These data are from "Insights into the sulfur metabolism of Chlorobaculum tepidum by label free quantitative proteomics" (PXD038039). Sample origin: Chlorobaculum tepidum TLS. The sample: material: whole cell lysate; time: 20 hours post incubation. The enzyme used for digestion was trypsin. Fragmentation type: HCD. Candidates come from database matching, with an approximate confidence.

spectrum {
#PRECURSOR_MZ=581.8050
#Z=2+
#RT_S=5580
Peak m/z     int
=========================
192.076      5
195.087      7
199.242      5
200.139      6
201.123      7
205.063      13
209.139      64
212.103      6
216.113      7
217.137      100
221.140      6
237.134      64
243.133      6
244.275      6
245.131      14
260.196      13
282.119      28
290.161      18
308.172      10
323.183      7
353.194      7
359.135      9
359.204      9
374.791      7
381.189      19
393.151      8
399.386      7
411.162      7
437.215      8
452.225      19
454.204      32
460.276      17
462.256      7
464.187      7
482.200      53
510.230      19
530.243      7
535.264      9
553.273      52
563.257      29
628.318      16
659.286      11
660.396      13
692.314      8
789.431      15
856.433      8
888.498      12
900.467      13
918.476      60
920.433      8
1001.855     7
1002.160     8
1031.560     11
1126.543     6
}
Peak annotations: y2+ (260.196); y4+ (460.276); y6+ (660.396); y7+ (789.431); y8+ (918.476); y9+ (1031.560); b2+ (245.131); y8-H2O+ (900.467); a2+ (217.137)
ID: MIEETVAELK
Reliability: 99%
Elemental formula: C50H87N11O18S
Error: +0.3 ppm
Intensity explained: 28%
Neutral mass: 1161.595 Da
Order taken from the database: T5-V6, A7-E8, L9-K10